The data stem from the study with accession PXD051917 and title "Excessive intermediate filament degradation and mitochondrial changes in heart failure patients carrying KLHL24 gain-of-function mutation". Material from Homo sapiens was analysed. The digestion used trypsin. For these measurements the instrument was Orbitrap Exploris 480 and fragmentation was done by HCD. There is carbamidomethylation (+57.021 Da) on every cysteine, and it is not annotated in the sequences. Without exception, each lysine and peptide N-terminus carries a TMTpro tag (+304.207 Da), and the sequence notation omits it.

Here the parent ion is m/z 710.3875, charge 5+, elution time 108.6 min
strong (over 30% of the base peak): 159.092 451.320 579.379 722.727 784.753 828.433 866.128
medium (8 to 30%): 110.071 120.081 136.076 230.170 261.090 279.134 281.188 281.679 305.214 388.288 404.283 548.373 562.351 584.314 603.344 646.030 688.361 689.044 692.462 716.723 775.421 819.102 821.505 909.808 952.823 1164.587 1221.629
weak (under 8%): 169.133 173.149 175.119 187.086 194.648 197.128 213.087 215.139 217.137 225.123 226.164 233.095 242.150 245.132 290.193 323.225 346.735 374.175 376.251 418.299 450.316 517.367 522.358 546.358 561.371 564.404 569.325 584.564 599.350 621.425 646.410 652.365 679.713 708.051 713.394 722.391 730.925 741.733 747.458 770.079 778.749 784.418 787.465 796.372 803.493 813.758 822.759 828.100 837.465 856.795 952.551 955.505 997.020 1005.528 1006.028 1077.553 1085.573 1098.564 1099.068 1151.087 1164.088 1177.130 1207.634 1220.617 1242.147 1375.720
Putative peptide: VIETNRENDKQETWMLMELQK
How sure: 99%
Competing matches: nothing close
Mods: only the fixed ones; Molecular formula: C136[13C]21H258N34[15N]6O47S2; Precursor error: +0.4 ppm; Share of listed intensity explained: 62%; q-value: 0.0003; Organism: Homo sapiens; Order not fixed by the main ion series: N5-D9
Peak identities: y1 451.32, y1(2+) 226.16, y2 579.38, y2(2+) 290.19, y3 692.46, y3(2+) 346.74, y4 821.51, y5 952.55, b1 404.28, b2 517.37, b3 646.41, b4 747.46, b9 1375.72, b9(2+) 688.36, b10(3+) 603.34, b11(3+) 646.03, b12(3+) 689.04, b13(3+) 722.73, b14(3+) 784.75, b15(2+) 1242.15, b15(3+) 828.43, b16(3+) 866.13, b17(3+) 909.81, b18(3+) 952.82, y2-18 561.37, y2-17 562.35, y2-17(2+) 281.68, y4-18 803.49, internal ML-28 217.14, internal ME-28 233.10, internal LQ 242.15, internal ML 245.13, internal ME 261.09, internal LME 374.18, immonium W 159.09, tag ion 305.21